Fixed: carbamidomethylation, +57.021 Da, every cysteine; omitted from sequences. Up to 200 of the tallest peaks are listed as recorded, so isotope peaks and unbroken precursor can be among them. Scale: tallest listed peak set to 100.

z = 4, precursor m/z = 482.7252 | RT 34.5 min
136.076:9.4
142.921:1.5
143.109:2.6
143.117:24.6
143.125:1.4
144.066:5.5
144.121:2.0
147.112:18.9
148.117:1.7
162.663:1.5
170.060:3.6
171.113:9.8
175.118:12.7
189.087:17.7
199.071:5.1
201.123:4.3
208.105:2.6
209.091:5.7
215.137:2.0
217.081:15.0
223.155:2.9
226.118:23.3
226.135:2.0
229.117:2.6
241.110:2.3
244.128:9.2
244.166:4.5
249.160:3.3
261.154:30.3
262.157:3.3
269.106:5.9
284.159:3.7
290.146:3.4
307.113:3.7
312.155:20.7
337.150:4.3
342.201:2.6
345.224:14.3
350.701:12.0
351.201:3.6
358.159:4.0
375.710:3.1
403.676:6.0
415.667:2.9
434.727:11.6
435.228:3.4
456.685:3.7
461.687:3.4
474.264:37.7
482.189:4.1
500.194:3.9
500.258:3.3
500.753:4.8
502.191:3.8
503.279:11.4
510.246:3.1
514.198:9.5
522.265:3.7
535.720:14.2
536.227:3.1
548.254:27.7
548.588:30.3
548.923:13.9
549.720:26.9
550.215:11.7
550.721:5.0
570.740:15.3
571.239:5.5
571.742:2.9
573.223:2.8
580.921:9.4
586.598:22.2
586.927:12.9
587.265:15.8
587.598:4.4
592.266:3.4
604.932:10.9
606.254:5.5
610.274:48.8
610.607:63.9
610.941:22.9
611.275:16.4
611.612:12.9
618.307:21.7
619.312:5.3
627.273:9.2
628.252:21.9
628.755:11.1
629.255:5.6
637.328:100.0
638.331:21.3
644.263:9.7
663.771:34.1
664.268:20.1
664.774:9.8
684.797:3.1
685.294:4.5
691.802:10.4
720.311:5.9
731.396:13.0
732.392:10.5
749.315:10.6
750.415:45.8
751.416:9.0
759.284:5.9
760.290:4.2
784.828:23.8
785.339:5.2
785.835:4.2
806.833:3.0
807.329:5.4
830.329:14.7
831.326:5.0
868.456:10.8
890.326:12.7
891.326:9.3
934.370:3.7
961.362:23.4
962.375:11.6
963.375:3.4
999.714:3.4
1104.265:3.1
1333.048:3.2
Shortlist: {"VAN(deam)DRDQEMHIDLENK": "65%", "VANDRDQ(deam)EMHIDLENK": "35%"}
Protein: Pre-mRNA-splicing factor CWC22 homolog (CWC22, Q9HCG8)
Peak annotations under the best match: 143.117 = a2 | 144.121 = a2 isotope | 147.112 = y1 | 148.117 = y1 isotope | 171.113 = b2 | 244.128 = y2-NH3 | 261.154 = y2 | 262.157 = y2 isotope | 342.201 = int. IDL | 358.159 = int. DLE | 434.727 = y7++ | 435.228 = y7++ isotope | 456.685 = b8-NH3++ | 500.258 = y8++ | 502.191 = int. N(deam)DRD | 503.279 = y4 | 548.254 = y13+++ | 548.588 = y13+++ isotope | 548.923 = y13+++ 2nd isotope | 586.598 = y14+++ | 586.927 = y14+++ isotope | 587.265 = y14+++ 2nd isotope | 587.598 = y14+++ 3rd isotope | 610.274 = y15+++ | 610.607 = y15+++ isotope | 610.941 = y15+++ 2nd isotope | 611.275 = y15+++ 3rd isotope | 618.307 = y5 | 619.312 = y5 isotope | 731.396 = y6 | 868.456 = y7

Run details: The sample comes from Homo sapiens. Sample conditions: strain: K562; treatment: none (nuclear proteome); extract: nuclear extract, FASP digest; method: label-free, SAX fractionation; fraction: SAX pH 4. Protease for the digest: trypsin. Fragmentation = HCD.